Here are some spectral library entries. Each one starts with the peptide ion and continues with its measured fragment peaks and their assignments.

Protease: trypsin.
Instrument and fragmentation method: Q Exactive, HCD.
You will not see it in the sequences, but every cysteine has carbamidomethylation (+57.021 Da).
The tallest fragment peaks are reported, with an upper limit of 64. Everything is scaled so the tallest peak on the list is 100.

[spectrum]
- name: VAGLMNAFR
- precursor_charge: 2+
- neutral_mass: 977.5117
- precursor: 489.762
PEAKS
70.066 = 15
72.081 = 34 "V immonium"
84.045 = 2
84.081 = 2
86.097 = 39 "L/I immonium"
88.040 = 10
96.907 = 5
102.055 = 2
104.053 = 27 "M immonium"
106.049 = 2
112.087 = 2 "R-NH3 immonium"
120.081 = 14 "F immonium"
126.055 = 2
129.103 = 2
136.075 = 17
141.065 = 2
143.118 = 16 "a2"
153.065 = 7
155.082 = 2
156.113 = 2
158.092 = 16 "y1-NH3"
171.076 = 100
171.112 = 9 "b2"
173.080 = 2
173.093 = 2
175.119 = 32 "y1"
183.113 = 2
186.087 = 12
201.123 = 2
219.079 = 55
221.074 = 15
221.128 = 5
228.134 = 6 "b3"
229.064 = 5
247.074 = 8
249.072 = 2
249.159 = 2
251.102 = 4
258.090 = 3
271.176 = 6
288.203 = 7
300.100 = 2
313.222 = 2
317.128 = 10 "internal MNA"
345.147 = 2
362.101 = 5
364.098 = 2
451.267 = 11
452.270 = 12
493.296 = 2
505.308 = 3
507.268 = 4 "y4"
564.326 = 2
614.331 = 11
615.331 = 14
616.335 = 24
619.365 = 2
638.306 = 7 "y5"
660.385 = 14
661.386 = 30
729.345 = 9
730.355 = 18
731.361 = 29
808.413 = 6 "y7"
Match confidence: 98%

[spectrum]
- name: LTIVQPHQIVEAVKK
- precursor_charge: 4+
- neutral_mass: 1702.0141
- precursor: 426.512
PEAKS
120.081 = 20
125.107 = 5
127.086 = 9
129.102 = 44 "y1-H2O"
130.086 = 8 "y1-NH3"
136.076 = 22
142.123 = 20
143.117 = 3
147.113 = 13 "y1"
152.107 = 12
155.081 = 12
166.061 = 2
169.133 = 11
175.119 = 18
183.113 = 3
185.165 = 29
187.144 = 100 "a2"
197.128 = 13 "b2-H2O"
201.124 = 8
208.108 = 3
211.108 = 7
213.160 = 9
215.139 = 30 "b2"
217.134 = 8
228.134 = 16
228.170 = 3
235.119 = 25
240.170 = 2
245.129 = 6
251.103 = 43
257.197 = 5 "y2-H2O"
266.125 = 3
275.207 = 15 "y2"
279.097 = 6
279.134 = 20
310.213 = 2 "b3-H2O"
336.119 = 6
363.178 = 3 "internal QPH"
374.276 = 3 "y3"
379.209 = 3 "internal HQI"
403.229 = 11
445.314 = 7 "y4"
476.263 = 6 "internal PHQI"
516.313 = 2
526.317 = 12 "y9++"
573.335 = 37
574.843 = 31 "y10++"
583.354 = 8
584.360 = 16
587.295 = 3
629.868 = 7
630.362 = 14 "y11-NH3++"
638.867 = 3 "y11++"
673.425 = 10 "y6"
686.360 = 2
688.908 = 6
703.385 = 3
775.410 = 3
786.509 = 6 "y7"
874.481 = 6
914.562 = 11 "y8"
1002.555 = 3
1051.629 = 3 "y9"
1148.679 = 12 "y10"
Match confidence: 99%

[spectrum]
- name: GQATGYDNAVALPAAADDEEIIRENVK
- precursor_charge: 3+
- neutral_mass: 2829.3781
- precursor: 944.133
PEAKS
212.103 = 9
240.134 = 10 "internal PAA"
242.150 = 8 "internal AVA"
257.124 = 36 "b3"
285.156 = 8 "internal NAV"
292.129 = 24
301.114 = 11 "internal DNA"
303.177 = 7
313.150 = 9
323.134 = 10
341.144 = 8 "b4-NH3"
356.193 = 9 "internal NAVA"
358.172 = 12 "b4"
365.180 = 7
397.182 = 8 "b5-H2O"
416.263 = 7
426.198 = 11 "internal PAAAD"
437.165 = 7 "internal TGYD"
454.191 = 7
471.212 = 8
490.192 = 7
541.223 = 8 "internal PAAADD"
545.310 = 7
560.249 = 8 "b6-H2O"
605.219 = 11
622.246 = 8
645.366 = 7 "y5"
673.364 = 8
675.275 = 8 "b7-H2O"
676.267 = 11
693.284 = 7 "b7"
801.424 = 9
835.423 = 100 "y15++"
861.337 = 9 "b9-NH3"
891.964 = 29 "y16++"
899.946 = 7
921.963 = 19
927.484 = 70 "y17++"
948.490 = 19
977.017 = 38 "y18++"
1012.536 = 13 "y19++"
1069.555 = 15 "y20++"
1070.060 = 21 "y20++ isotope"
1111.547 = 9
1127.074 = 19 "y21++"
1129.620 = 13 "y9"
1168.573 = 28
1208.606 = 7 "y22++"
1237.125 = 15
1237.613 = 29
1244.652 = 15 "y10"
1287.643 = 11 "y24++"
1296.633 = 11
1323.151 = 9 "y25++"
1359.675 = 10 "y11"
1360.684 = 12 "y11 isotope"
1411.653 = 20
1430.711 = 14 "y12"
1501.744 = 9 "y13"
1502.750 = 9 "y13 isotope"
1597.744 = 28
1669.840 = 93 "y15"
1782.913 = 10 "y16"
1853.964 = 15 "y17"
Match confidence: 99%

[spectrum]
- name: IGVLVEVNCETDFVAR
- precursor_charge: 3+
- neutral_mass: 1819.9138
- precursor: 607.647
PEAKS
136.074 = 11
144.930 = 7
157.096 = 14
175.117 = 42 "y1"
183.111 = 7
199.179 = 7
200.137 = 8
201.123 = 15
211.142 = 12
213.157 = 11
216.803 = 7
243.131 = 11
246.154 = 16 "y2"
256.163 = 59
270.179 = 11 "b3"
286.135 = 9
290.265 = 12
317.147 = 15
324.228 = 11
325.146 = 8
339.130 = 62
340.132 = 100
341.252 = 12
345.221 = 18 "y3"
356.215 = 8
369.246 = 35 "internal GVLV"
395.629 = 8
399.220 = 11
492.289 = 62 "y4"
512.301 = 8
611.366 = 10 "b6"
708.362 = 80 "y6"
811.664 = 9
837.400 = 15 "y7"
997.438 = 10 "y8"
1075.630 = 9
1111.479 = 10 "y9"
1677.176 = 11
Match confidence: 98%

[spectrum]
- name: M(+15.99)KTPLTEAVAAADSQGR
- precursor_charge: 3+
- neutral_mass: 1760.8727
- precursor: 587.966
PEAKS
129.101 = 8
143.081 = 7 "internal AA"
143.117 = 18 "internal AV-CO"
147.113 = 11
157.133 = 7
171.112 = 5 "internal AV"
177.102 = 20
183.149 = 5
186.087 = 6 "internal QG"
187.144 = 6
205.096 = 6
216.098 = 5 "internal SQ"
231.098 = 6 "internal TE"
248.161 = 7
258.108 = 5 "internal AAD"
260.196 = 8
270.107 = 7
276.137 = 6 "b2"
301.113 = 7
317.218 = 20
329.181 = 17
334.139 = 7
355.196 = 5
359.185 = 6
360.198 = 5 "y3"
377.190 = 6
400.706 = 6
409.209 = 9 "b7++"
414.273 = 10
418.266 = 24
442.272 = 14
444.727 = 21 "b8++"
447.230 = 53 "y4"
448.227 = 8
466.232 = 6
494.766 = 8
507.247 = 5
515.283 = 5
533.231 = 6
533.300 = 6
562.258 = 50 "y5"
570.362 = 6
604.274 = 5
612.333 = 7
613.338 = 9
630.347 = 91
633.294 = 67 "y6"
646.322 = 21
653.360 = 9
704.329 = 88 "y7"
717.359 = 57
741.353 = 10
742.355 = 28
745.375 = 5
767.444 = 5
775.369 = 100 "y8"
817.412 = 19 "b7"
830.444 = 5
859.420 = 10
874.439 = 10 "y9"
888.447 = 45 "b8"
930.461 = 6
931.448 = 6
1772.042 = 5
Match confidence: 99%

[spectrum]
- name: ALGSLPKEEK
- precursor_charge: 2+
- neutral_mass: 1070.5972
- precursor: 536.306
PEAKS
84.045 = 11 "E-H2O immonium"
84.081 = 12 "K-NH3 immonium"
86.097 = 65 "L/I immonium"
86.102 = 3
87.056 = 3
88.040 = 3
96.902 = 2
96.908 = 7
101.071 = 3
104.053 = 2
110.072 = 4
122.081 = 2
126.055 = 3
129.102 = 18 "y1-H2O"
130.086 = 7 "y1-NH3"
136.076 = 14
147.113 = 11 "y1"
149.045 = 23
157.133 = 100 "a2"
167.055 = 9
167.082 = 2
171.077 = 4
171.112 = 3 "internal LG"
175.119 = 11
185.128 = 27 "b2"
216.097 = 2
221.084 = 8
223.064 = 7
226.154 = 9 "internal PK"
239.095 = 4
240.134 = 4
242.150 = 4 "b3"
244.135 = 2
258.144 = 9 "y2-H2O"
262.149 = 2
276.156 = 8 "y2"
281.051 = 47
299.061 = 81
300.060 = 2
311.170 = 9 "b4-H2O"
315.675 = 2 "y5++"
329.181 = 3 "b4"
341.017 = 8
344.975 = 9
355.198 = 2 "internal PKE"
359.029 = 13
387.185 = 3 "y3-H2O"
405.194 = 3 "y3"
414.271 = 2
415.036 = 35
424.249 = 2 "b5-H2O"
444.242 = 4 "y8++"
484.239 = 3 "internal PKEE"
487.260 = 8
500.789 = 3 "y9++"
501.286 = 3 "y9++ isotope"
503.105 = 7
513.351 = 4
612.332 = 11 "y5-H2O"
630.347 = 34 "y5"
743.421 = 8 "y6"
796.456 = 4 "b8"
830.444 = 2
887.484 = 26 "y8"
Match confidence: 99%